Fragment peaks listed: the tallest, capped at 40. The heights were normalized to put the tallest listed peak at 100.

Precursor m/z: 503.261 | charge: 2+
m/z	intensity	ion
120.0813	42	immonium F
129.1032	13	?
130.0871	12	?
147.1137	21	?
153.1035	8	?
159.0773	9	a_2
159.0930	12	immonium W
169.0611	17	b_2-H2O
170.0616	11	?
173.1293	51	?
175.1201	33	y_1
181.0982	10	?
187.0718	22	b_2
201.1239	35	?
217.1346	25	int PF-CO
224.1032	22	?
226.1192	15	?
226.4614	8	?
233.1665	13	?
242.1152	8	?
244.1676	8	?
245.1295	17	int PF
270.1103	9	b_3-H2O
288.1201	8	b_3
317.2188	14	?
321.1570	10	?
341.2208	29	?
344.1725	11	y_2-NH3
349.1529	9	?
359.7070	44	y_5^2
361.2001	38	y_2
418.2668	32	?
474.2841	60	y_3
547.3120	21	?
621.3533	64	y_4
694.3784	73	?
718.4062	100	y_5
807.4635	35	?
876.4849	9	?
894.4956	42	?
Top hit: EGTPFLWR
Certainty: very strong, 99%
PTMs: none; Chemical formula: C48H68N12O12; Explained intensity: 50%; Bonds covered: 6 of 7; Residues whose order the peaks leave open: E1-G2

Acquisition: For digestion, trypsin was used. MS2 fragmentation method: HCD.